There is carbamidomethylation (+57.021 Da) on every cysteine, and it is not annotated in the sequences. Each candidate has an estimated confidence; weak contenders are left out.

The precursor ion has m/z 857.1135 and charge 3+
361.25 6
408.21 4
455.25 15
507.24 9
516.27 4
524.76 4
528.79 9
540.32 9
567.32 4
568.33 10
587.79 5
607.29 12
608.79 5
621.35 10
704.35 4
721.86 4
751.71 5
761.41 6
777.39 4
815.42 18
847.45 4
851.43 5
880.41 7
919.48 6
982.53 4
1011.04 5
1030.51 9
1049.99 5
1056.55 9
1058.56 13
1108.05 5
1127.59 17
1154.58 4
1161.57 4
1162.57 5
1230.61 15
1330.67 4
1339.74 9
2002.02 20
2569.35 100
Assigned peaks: {"y3": 361.25, "y7": 815.42, "y7 2+": 408.21, "y10": 1056.55, "y10 2+": 528.79, "y11": 1127.59, "y13": 1339.74, "y19": 2002.02, "b4": 455.25, "b5": 568.33, "b9": 1030.51, "b11": 1230.61, "b22 2+": 1161.57, "y15-H2O 2+": 761.41, "b9-NH3 2+": 507.24, "b11-NH3 2+": 607.29, "b15-NH3 2+": 777.39, "parent-NH3 3+": 851.43, "parent": 2569.35}
Leading candidate: GFLHLYNGQEAVLAGALHAMDLTK (prob. 90%)
Modifications: none
Chemical formula: C116H181N31O33S
Intensity explained: 71%
Bonds covered: 9 of 23
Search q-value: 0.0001
Source protein: Pyruvate dehydrogenase E1 component subunit alpha (pdhA, A0A1M5GET3)
Order not fixed by the main ion series: G1-H4, Y6-Q9, E10-A11, V12-L13, G15-L17, H18-D21, T23-K24

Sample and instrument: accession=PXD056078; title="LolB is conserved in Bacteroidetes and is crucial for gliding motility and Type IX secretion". The sample was taken from Flavobacterium johnsoniae. Protease used: trypsin. Data were collected on timsTOF Pro.